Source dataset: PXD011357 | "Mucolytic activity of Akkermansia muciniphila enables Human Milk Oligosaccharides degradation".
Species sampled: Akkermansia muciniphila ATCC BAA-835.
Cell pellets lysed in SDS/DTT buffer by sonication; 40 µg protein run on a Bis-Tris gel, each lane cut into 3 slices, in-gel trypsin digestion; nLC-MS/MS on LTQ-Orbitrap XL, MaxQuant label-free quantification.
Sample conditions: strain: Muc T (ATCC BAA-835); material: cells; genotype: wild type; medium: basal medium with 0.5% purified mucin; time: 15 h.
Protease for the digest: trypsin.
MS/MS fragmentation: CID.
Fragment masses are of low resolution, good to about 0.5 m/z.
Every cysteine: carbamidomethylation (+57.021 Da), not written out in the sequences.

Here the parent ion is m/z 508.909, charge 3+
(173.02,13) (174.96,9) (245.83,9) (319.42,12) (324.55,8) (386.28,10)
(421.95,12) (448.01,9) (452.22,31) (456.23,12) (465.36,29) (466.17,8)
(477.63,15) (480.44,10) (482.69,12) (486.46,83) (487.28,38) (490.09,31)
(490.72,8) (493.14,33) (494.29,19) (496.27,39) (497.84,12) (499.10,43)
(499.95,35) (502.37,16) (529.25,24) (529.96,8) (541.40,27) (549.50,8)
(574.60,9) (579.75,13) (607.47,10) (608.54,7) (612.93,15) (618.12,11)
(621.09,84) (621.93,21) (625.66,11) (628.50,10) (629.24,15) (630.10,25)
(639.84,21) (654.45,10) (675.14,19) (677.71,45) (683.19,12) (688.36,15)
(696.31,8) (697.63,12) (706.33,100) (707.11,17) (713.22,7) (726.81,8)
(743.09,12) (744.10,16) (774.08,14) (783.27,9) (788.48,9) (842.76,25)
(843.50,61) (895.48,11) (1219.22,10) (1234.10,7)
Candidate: NGYDPQYGARPMR (strong, 85%)
Modified residues: none
Cleavages seen: 6 of 12
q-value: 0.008
Protein match: ATPase AAA-2 domain protein (Amuc_0059, B2ULB6)
Residues: 784-796
Neutral mass: 1523.705 Da
Identified fragments:
  174.96 y1
  386.28 y3-NH3
  452.22 y11(3+)
  490.09 y8(2+)
  529.25 b5-H2O
  630.10 y5
  675.14 b6
  677.71 y11(2+)
  706.33 y12(2+)
  895.48 b8